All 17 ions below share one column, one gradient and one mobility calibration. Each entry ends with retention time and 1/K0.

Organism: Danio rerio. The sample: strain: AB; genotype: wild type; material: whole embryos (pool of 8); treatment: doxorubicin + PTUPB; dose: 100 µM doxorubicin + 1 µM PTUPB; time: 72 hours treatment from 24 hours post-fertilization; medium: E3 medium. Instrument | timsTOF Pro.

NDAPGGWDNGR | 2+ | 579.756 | 24.0 min | 0.844
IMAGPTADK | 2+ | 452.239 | 22.3 min | 0.755
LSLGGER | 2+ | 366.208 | 25.1 min | 0.714
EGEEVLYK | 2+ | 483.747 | 26.3 min | 0.793
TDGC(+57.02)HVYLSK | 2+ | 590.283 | 23.2 min | 0.873
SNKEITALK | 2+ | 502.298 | 22.5 min | 0.831
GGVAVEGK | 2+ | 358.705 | 17.6 min | 0.693
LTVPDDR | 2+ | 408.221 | 25.2 min | 0.738
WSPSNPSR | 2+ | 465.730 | 23.5 min | 0.749
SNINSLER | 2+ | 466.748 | 23.4 min | 0.774
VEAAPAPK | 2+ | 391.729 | 19.1 min | 0.808
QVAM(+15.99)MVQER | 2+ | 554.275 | 24.2 min | 0.842
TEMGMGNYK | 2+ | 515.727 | 25.4 min | 0.810
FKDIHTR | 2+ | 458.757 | 19.7 min | 0.768
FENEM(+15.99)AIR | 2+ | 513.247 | 24.2 min | 0.809
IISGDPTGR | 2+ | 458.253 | 22.3 min | 0.767
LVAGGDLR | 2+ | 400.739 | 25.4 min | 0.746